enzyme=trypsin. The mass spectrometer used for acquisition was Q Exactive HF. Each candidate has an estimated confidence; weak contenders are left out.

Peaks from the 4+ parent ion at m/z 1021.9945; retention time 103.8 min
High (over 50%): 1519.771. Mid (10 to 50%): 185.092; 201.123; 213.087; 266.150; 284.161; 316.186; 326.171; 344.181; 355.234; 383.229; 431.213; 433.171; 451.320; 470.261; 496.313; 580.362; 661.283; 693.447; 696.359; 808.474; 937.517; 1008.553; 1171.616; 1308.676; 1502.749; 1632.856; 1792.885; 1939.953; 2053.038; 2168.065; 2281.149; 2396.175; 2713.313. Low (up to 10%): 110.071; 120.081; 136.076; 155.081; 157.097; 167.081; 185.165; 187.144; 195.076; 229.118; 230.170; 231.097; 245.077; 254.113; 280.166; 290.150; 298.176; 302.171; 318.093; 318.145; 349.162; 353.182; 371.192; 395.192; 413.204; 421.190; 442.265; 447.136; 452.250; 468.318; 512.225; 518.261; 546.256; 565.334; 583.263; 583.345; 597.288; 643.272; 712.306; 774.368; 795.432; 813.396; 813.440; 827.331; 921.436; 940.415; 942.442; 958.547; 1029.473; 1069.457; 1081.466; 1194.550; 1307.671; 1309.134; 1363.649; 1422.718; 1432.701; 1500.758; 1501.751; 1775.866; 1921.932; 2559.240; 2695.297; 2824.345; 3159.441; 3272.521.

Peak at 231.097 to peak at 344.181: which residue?
With a residue mass of 113.084, leucine or isoleucine (L/I) matches the gap of 113.084.

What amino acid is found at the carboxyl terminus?
K (lysine).

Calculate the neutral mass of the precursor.
Using (m/z − 1.00728) × 4, the mass is 4083.949 Da.

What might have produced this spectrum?
[Acetyl]-STLSPSVVISDDEPGYDLDLFC[Carbamidomethyl]IPNHYAEDLEK[TMTpro]
Estimated probability: 99%

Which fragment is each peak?
110.07: H immonium, 120.08: F immonium, 136.08: Y immonium, 155.08: internal-PG, 157.10: internal-SP-CO, 167.08: internal-SP-H2O, 185.09: internal-SP, 201.12: internal-LS, 213.09: b2-H2O, 229.12: internal-DL, 231.10: b2, 245.08: internal-DE, 266.15: internal-PSV-H2O, 280.17: internal-LSP-H2O, 284.16: internal-PSV, 298.18: internal-LSP, 302.17: internal-TLS, 316.19: a3, 318.09: internal-SDD, 318.15: internal-PGY, 326.17: b3-H2O, 344.18: b3, 349.16: internal-PNH, 371.19: internal-SPSV, 383.23: internal-PSVV, 413.20: b4-H2O, 421.19: internal-LFC[Carbamidomethyl], 431.21: b4, 433.17: internal-PGYD, 447.14: internal-SDDE, 451.32: y1, 496.31: internal-PSVVI, 512.23: internal-PNHY, 546.26: internal-PGYDL, 580.36: y2, 583.26: internal-PNHYA, 583.35: internal-PSVVIS, 597.29: b6-H2O, 661.28: internal-PGYDLD, 693.45: y3, 696.36: b7-H2O, 712.31: internal-PNHYAE, 795.43: b8-H2O, 808.47: y4, 813.44: b8, 937.52: y5, 1008.55: y6, 1171.62: y7, 1308.68: y8, 1422.72: y9, 1501.75: y10-H2O, 1502.75: y10-NH3, 1519.77: y10, 1632.86: y11, 1775.87: y12-NH3, 1792.89: y12, 1921.93: y13-H2O, 1939.95: y13, 2053.04: y14, 2168.07: y15, 2281.15: y16, 2396.18: y17, 2559.24: y18, 2695.30: y20-H2O, 2713.31: y20, 2824.35: y21-H2O, 3159.44: y24, 3272.52: y25